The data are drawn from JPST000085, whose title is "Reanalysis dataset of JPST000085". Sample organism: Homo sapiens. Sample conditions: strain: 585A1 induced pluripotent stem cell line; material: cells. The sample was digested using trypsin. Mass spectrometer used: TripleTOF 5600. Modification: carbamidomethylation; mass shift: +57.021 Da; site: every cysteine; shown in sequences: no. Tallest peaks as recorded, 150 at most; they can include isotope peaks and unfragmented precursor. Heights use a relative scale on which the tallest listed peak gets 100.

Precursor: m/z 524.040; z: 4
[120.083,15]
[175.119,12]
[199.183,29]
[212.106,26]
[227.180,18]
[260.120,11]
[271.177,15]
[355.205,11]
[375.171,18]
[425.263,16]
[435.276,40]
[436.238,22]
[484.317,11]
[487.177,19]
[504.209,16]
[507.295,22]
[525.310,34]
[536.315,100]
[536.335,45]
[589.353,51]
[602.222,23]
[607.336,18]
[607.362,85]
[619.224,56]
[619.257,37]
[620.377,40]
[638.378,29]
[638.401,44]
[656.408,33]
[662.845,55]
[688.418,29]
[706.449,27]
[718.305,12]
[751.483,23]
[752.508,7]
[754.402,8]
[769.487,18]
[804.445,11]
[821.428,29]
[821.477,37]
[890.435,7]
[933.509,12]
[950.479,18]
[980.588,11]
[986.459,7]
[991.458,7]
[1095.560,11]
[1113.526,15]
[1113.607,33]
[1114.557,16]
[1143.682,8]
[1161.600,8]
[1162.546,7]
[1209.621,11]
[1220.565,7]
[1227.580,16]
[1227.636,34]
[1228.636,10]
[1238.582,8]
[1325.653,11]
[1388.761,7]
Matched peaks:
175.119  y1 +R
435.276  y3 +FL
536.315  y4 +T
607.362  y5 +A
950.479  y8 +EDV
1227.580  y10 +NY
662.845  y11++ +P
227.180  b2 +LI
484.317  b5 +GLS
656.408  b7 +AT
769.487  b8 +L
980.588  b10 +PN
271.177  y2-NH3
589.353  y5-H2O
688.418  y6-H2O
804.445  y7-NH3
1095.560  y9-H2O
1209.621  y10-H2O
638.378  b7-H2O
751.483  b8-H2O
199.183  a2
375.171  int. PNY
718.305  int. PNYEDV
120.083  Imm-F
Likeliest peptide: LIGLSATLPNYEDVATFLR
Reliability: 99%
Mods: none
Chemical formula: C96H153N23O29
Monoisotopic mass: 2092.1205 Da
Bonds covered: 11 of 18
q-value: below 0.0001
Taxon: Homo sapiens
Order not fixed by the main ion series: G3-S5, A6-T7, E12-V14, F17-L18